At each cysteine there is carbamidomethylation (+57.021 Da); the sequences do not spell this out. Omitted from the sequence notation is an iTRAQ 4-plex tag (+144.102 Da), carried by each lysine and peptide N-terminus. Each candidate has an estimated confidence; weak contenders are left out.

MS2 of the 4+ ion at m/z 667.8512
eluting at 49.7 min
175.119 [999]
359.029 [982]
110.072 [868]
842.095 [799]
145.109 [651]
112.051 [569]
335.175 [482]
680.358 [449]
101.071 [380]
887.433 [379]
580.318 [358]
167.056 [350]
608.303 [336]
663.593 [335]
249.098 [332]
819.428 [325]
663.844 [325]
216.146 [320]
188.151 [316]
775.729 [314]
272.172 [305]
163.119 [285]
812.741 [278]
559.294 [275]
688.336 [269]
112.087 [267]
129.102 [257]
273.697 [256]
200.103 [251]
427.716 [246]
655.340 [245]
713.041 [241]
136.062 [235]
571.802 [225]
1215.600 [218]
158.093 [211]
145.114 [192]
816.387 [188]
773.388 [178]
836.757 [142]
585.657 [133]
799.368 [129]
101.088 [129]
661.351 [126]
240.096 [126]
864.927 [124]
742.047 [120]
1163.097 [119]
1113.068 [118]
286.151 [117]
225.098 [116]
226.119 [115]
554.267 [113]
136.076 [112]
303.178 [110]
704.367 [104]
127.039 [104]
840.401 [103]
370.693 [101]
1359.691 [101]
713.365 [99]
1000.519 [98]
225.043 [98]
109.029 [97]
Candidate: AQTSHANLRADAEKAQEQQQR (99%)
Monoisotopic mass: 2667.3681 Da; Precursor error: +2.9 ppm; Matched intensity: 56%; Bonds covered: 16 of 20; Measured neutral mass: 2667.376 Da
Assigned peaks:
175.12,y1
110.07,imm. H
145.11,intact tag
335.18,b5++
680.36,y10++
101.07,imm. Q
887.43,y7
580.32,y8++
663.59,precursor-NH3++++
663.84,precursor-NH3++++ 13C
216.15,b1
188.15,a1
775.73,y19+++
559.29,y4
688.34,y5
112.09,imm. R-NH3
200.10,int AQ
427.72,b7++
655.34,b11++
713.04,y17+++
571.80,y8-NH3++
158.09,y1-NH3
816.39,y6
773.39,y12++
799.37,y6-NH3
742.05,y18+++
1163.10,y19++
286.15,y2-NH3
225.10,int SH
303.18,y2
370.69,b6++
1000.52,y16++

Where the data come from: Biological source: Mus musculus. The sample: material: primary astrocytes; extract: singly phosphorylated peptides; fraction: 2. Digestion: trypsin. Acquisition instrument: Q Exactive.